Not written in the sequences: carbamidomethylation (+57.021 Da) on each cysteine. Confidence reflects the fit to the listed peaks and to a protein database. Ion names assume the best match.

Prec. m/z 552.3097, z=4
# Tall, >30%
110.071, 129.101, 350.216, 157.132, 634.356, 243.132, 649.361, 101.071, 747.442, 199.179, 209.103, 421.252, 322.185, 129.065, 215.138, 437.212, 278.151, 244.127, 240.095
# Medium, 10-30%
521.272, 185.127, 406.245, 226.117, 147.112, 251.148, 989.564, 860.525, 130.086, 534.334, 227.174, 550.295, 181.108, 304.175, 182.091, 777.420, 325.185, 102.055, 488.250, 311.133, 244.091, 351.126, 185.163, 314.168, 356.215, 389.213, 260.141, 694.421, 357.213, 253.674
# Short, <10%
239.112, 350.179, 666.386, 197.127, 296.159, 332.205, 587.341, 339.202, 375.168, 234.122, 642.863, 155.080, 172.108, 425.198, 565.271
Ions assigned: 101.071 imm(Q) | 102.055 imm(E) | 110.071 imm(H) | 129.101 y1-H2O | 130.086 y1-NH3 | 147.112 y1 | 157.132 AL-CO internal | 181.108 HA-CO internal | 185.127 AL internal | 185.163 a2 | 199.179 LL-CO internal | 209.103 HA internal | 215.138 IE-CO internal | 227.174 LL internal | 243.132 IE internal | 244.091 DQ internal | 244.127 DK internal | 251.148 LH internal | 260.141 y2-H2O | 278.151 y2 | 296.159 AIE-H2O internal | 314.168 AIE internal | 322.185 LHA internal | 325.185 b6++ | 332.205 b3-H2O | 350.216 b3 | 356.215 IEL internal | 357.213 LDK internal | 375.168 DKM internal | 389.213 b7++ | 406.245 y3 | 421.252 b4 | 437.212 HALD internal | 488.250 LDKM internal | 521.272 y4 | 534.334 b5 | 587.341 y10++ | 634.356 y5 | 642.863 y11-NH3++ | 649.361 b6 | 747.442 y6 | 777.420 b7 | 860.525 y7 | 989.564 y8
Sequence: VLHALDQQQAIELLLDKMK
Estimated confidence: 99%
PTMs: none
Share of listed intensity explained: 82%
Backbone bonds with an ion: 14 of 18
Measured neutral mass: 2205.210 Da
Order not shown by the fragments: V1-H3, A10-I11

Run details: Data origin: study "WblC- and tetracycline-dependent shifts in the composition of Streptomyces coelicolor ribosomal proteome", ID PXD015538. The sample was taken from Streptomyces coelicolor A3(2). The sample: strain: A3(2); material: 70S ribosome fraction; genotype: wild type; treatment: untreated. The sample was digested using trypsin. MS/MS on Q Exactive, fragmentation by HCD.